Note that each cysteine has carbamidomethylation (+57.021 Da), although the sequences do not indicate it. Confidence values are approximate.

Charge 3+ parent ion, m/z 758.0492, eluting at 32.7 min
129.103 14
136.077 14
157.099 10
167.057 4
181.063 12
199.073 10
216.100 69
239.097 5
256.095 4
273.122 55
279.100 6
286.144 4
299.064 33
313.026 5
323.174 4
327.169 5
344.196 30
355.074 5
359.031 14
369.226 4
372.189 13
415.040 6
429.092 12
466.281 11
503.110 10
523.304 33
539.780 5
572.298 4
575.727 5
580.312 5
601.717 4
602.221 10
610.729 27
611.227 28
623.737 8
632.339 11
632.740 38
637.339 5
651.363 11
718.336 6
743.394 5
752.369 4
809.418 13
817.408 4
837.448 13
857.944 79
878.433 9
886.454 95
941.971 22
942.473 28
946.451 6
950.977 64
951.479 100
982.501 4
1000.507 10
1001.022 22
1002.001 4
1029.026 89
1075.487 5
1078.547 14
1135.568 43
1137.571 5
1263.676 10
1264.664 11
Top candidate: SQGVEGPPQEKGPGSWQGPPPR
Chance of being right: 0.99
Next best: none found
Molecular formula: C99H150N30O32
Theoretical neutral mass: 2271.1032 Da
Precursor mass error: +9.9 ppm
Bond coverage: 15 of 21
From protein: E3 ubiquitin-protein ligase RNF25 (RNF25, Q96BH1)
Taxon: Homo sapiens
Precursor neutral mass: 2271.126 Da
Stretches of unproven order: S1-Q2, Q9-E10, P13-S15, P20-R22
Assignments:
129.103 14 int(GV-CO)
136.077 14 ?
157.099 10 int(GV)
167.057 4 ?
181.063 12 ?
199.073 10 b_2-NH3
216.100 69 b_2
239.097 5 ?
256.095 4 b_3-NH3
273.122 55 b_3
279.100 6 ?
286.144 4 int(GVE)
299.064 33 ?
313.026 5 ?
323.174 4 int(PPQ)
327.169 5 ?
344.196 30 a_4
355.074 5 ?
359.031 14 ?
369.226 4 y_3
372.189 13 b_4
415.040 6 ?
429.092 12 ?
466.281 11 y_4
503.110 10 ?
523.304 33 y_5
539.780 5 y_10^2
572.298 4 ?
575.727 5 ?
580.312 5 int(PPQEK)
601.717 4 ?
602.221 10 ?
610.729 27 ?
611.227 28 ?
623.737 8 ?
632.339 11 y_12^2
632.740 38 ?
637.339 5 int(PPQEKG)
651.363 11 y_6
718.336 6 ?
743.394 5 ?
752.369 4 b_8
809.418 13 y_15^2
817.408 4 ?
837.448 13 y_7
857.944 79 y_16^2
878.433 9 ?
886.454 95 y_17^2
941.971 22 y_18-H2O^2
942.473 28 y_18-NH3^2
946.451 6 ?
950.977 64 y_18^2
951.479 100 y_18^2 M+1
982.501 4 ?
1000.507 10 y_19^2
1001.022 22 ?
1002.001 4 ?
1029.026 89 y_20^2
1075.487 5 ?
1078.547 14 y_10
1135.568 43 y_11
1137.571 5 b_11
1263.676 10 y_12
1264.664 11 ?

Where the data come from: Sample from Homo sapiens. Ions fragmented via HCD.